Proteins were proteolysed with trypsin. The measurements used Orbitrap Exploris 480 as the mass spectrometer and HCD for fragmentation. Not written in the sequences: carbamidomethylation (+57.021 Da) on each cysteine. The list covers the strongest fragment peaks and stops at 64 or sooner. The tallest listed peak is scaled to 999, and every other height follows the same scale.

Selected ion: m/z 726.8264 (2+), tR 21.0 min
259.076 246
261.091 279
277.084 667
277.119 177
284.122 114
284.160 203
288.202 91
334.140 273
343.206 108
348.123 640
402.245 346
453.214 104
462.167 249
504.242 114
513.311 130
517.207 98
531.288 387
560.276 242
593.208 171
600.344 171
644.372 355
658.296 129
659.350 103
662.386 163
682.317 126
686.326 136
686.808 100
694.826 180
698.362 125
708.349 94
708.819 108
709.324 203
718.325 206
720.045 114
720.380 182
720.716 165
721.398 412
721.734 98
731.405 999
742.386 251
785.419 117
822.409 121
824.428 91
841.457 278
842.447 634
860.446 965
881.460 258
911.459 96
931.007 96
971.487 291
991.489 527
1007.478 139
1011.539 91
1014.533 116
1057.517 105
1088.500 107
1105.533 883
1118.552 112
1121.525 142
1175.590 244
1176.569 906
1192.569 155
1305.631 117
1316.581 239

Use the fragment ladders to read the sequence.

The neutral mass is 1451.638 Da for the 2+ precursor at m/z 726.8264.

y series, reading in from the C-terminus, initial value water plus a proton (19.018):
y2 288.202: +269.184 = a gap, perhaps L/I + R
y3 402.245: +114.043 = N
y4 531.288: +129.043 = E
y5 644.372: +113.084 = L/I
y6 731.405: +87.033 = S
y7 860.446: +129.041 = E
y8 991.489: +131.043 = M
y9 1105.533: +114.044 = N
y10 1176.569: +71.036 = A
y11 1305.631: +129.062 = E
Final y -> MH+: 147.01 = M(+15.99)

Series: b; read from: N-terminus; start: a proton (1.007):
b2 277.084: +276.077 = a gap, perhaps E + M(+15.99)
b3 348.123: +71.039 = A
b4 462.167: +114.044 = N
b5 593.208: +131.041 = M

Result: M(+15.99)EANMESLEN{269.184}, incomplete where a mass is shown. Read L as L or I.

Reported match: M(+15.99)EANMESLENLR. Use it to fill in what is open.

LR accounts for the 269.184 gap (calc. 269.185).
Calculated mass 1451.638 Da; observed 1451.638 Da.

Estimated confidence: 99%
Assignments:
259.076 b2-H2O
261.091 int ME
277.084 b2
284.122 b3-CH4SO
288.202 y2
348.123 b3
402.245 y3
462.167 b4
531.288 y4
593.208 b5
644.372 y5
694.826 p-CH4SO++
718.325 p-NH3++
731.405 y6
842.447 y7-H2O
860.446 y7
991.489 y8
1088.500 y9-NH3
1105.533 y9
1176.569 y10
1305.631 y11
Apparently also in the isolation window: FEGFEGGQSPLQR (2+, m/z 726.35): b2 277.119, b3 334.140, y4 513.311, y5 600.344, y9 971.487